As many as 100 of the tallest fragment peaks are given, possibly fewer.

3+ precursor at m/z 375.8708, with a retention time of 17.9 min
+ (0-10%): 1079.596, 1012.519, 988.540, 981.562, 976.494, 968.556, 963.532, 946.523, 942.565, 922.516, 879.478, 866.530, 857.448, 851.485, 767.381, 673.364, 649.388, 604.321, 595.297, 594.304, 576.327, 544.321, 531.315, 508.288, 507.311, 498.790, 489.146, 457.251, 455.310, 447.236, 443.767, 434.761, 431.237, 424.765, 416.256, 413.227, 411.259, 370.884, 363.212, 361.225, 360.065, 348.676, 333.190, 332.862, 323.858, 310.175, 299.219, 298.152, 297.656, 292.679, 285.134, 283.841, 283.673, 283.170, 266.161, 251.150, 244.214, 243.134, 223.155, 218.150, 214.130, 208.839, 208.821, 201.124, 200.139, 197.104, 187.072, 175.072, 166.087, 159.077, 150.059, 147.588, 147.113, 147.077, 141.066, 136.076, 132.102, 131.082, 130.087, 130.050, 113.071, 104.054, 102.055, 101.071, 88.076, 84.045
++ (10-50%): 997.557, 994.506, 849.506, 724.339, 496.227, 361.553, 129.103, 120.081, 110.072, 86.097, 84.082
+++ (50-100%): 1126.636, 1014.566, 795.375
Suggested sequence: HRSDVEAIAK, 99%
Mods: none; Theoretical neutral mass: 1124.5938 Da; Error: -2.9 ppm; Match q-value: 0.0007; Protein's organism: Homo sapiens; Residues the ladder does not order: S3-D4
Fragment ions:
y1 +K: 147.113
y2 +A: 218.150
y5 +EAI: 531.315
y5 2+: 266.161
y9: 988.540
b2 2+ +HR: 147.588
b4 +SD: 496.227
b5 +V: 595.297
b5 2+: 298.152
b6 +E: 724.339
b7 +A: 795.375
y1-H2O: 129.103
y1-NH3: 130.087
y2-H2O: 200.139
y2-NH3: 201.124
a7: 767.381
imm E-H2O: 84.045
imm K-NH3: 84.082
imm L/I: 86.097
imm E: 102.055
imm H: 110.072

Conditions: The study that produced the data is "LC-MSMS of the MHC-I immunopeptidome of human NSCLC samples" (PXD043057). Sample origin: Homo sapiens. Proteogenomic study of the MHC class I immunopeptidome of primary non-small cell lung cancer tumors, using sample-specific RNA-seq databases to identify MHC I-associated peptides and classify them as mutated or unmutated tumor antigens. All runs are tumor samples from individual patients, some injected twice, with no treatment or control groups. Recorded for this sample: material: lung tumor tissue; clinical group: non-small cell lung carcinoma; extract: MHC class I immunoprecipitation (W6/32), eluted peptides. No digest: the peptides were measured without adding a protease. MS instrument: orbitrap.